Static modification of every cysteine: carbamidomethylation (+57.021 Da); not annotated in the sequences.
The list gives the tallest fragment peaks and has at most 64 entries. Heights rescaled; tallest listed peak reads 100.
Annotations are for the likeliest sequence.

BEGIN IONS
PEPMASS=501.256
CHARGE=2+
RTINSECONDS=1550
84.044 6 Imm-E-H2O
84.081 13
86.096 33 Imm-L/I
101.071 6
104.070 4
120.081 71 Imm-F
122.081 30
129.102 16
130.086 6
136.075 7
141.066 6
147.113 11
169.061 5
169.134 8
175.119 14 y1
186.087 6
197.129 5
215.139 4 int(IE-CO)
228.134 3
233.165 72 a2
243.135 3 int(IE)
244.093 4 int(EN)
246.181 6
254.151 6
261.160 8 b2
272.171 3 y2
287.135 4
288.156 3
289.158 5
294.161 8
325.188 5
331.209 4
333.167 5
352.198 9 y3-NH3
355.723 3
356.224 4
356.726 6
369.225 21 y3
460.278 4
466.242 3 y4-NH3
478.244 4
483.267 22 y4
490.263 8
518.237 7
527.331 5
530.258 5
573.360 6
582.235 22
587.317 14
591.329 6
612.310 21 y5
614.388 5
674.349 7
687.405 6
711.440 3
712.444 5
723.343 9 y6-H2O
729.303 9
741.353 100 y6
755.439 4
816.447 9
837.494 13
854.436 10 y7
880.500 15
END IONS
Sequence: FIEENPPR (99%)
PTMs: none | Share of listed intensity explained: 55% | Bond coverage: 7 of 7 | From protein: Uncharacterized protein (KIW84_033681, A0A9D5B080) | Organism: Pisum sativum | Observed mass: 1000.497 Da

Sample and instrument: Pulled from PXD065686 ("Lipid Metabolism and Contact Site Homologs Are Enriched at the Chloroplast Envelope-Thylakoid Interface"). Sample origin: Lathyrus oleraceus. Sample conditions: material: chloroplast membrane fraction; extract: sucrose gradient membrane fraction, in-gel tryptic digest. Protease used: trypsin. The experiment used Orbitrap Eclipse as its mass spectrometer.